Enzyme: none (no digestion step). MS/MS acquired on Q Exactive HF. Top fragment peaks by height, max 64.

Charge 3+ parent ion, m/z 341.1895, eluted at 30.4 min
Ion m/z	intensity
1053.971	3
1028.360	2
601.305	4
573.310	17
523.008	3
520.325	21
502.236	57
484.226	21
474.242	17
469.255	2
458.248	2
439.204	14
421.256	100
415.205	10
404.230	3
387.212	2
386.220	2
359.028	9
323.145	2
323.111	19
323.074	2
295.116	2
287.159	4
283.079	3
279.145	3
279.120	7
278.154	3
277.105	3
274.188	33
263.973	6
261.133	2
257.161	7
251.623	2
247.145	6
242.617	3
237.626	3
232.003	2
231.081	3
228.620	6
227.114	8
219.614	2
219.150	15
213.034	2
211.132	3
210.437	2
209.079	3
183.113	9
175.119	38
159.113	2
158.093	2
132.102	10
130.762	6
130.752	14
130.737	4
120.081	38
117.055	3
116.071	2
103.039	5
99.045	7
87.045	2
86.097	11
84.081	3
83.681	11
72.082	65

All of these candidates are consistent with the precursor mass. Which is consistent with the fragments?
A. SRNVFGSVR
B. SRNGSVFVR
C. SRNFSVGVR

B
Matches (b and y ions) = 2 for A, 9 for B and 2 for C.

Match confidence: confident, 99%
Peaks accounted for:
m/z 175.119: y1 +R
m/z 274.188: y2 +V
m/z 421.256: y3 +F
m/z 211.132: y3^2
m/z 520.325: y4 +V
m/z 415.205: b4
m/z 502.236: b5 +S
m/z 251.623: b5^2
m/z 601.305: b6 +V
m/z 158.093: y1-NH3
m/z 257.161: y2-NH3
m/z 404.230: y3-NH3
m/z 227.114: b2-NH3
m/z 484.226: b5-H2O
m/z 242.617: b5-H2O^2
m/z 387.212: a4
m/z 474.242: a5
m/z 573.310: a6
m/z 219.150: int. VF-CO
m/z 247.145: int. VF
m/z 72.082: imm(V)
m/z 120.081: imm(F)